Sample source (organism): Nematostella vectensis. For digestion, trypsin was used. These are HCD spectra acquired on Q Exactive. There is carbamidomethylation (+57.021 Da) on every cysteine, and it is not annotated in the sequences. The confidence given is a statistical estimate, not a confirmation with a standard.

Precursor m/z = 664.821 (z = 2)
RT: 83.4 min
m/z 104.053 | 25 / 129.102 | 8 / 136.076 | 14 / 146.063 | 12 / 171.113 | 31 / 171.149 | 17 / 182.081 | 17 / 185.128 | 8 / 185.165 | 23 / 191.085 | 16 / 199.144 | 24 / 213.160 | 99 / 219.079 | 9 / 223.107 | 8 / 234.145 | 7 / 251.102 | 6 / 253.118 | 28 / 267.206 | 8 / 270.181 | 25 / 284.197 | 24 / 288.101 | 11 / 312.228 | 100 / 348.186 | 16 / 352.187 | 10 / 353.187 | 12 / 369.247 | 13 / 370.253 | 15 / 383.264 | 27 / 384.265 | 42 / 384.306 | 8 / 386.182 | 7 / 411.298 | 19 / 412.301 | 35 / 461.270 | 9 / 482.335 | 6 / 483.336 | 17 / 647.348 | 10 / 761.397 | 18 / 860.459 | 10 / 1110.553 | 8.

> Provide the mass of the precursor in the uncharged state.
Mass (neutral) 1327.627 Da, computed as (m/z − 1.00728) × 2.

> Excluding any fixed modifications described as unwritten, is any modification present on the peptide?
No modification to report.

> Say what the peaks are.
234.145  y2 +SK
348.186  y3 +N
461.270  y4 +I
647.348  y5 +W
761.397  y6 +N
860.459  y7 +V
1110.553  y9 +SY
219.079  b2 +MS
129.102  y1-H2O
288.101  b3-H2O
191.085  a2
104.053  imm M
136.076  imm Y

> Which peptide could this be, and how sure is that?
MSSYVNWINSK, almost certain, 99%